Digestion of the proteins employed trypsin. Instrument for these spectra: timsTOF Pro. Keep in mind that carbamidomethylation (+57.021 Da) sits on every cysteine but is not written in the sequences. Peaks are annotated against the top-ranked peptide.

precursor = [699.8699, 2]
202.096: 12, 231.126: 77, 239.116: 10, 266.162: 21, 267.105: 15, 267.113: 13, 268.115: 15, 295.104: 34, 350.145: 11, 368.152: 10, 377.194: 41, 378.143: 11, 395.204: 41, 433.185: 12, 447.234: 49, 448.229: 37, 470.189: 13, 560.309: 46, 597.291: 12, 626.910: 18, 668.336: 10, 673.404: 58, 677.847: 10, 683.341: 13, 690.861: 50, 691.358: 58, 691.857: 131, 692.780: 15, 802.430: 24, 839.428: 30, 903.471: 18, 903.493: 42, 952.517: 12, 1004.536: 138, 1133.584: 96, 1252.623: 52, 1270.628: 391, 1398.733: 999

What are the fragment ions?
266.162 → b2
377.194 → b3-H2O
395.204 → b3
447.234 → y4
560.309 → y5
597.291 → b5
673.404 → y6
690.861 → precursor-H2O(2+)
691.358 → precursor-NH3(2+)
802.430 → y7
839.428 → b7
903.493 → y8
952.517 → b8
1004.536 → y9
1133.584 → y10
1252.623 → y11-H2O
1270.628 → y11
1398.733 → precursor

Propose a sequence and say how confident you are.
  KHETTELISANR: high

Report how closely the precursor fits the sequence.
The theoretical value, m/z 699.8704, yields a relative error of -0.7 ppm.

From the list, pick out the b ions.
b2, b3, b5, b7 and b8.

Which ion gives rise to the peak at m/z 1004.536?
m/z 1004.536 corresponds to y9, i.e. the last 9 residues (TTELISANR), charge 1+.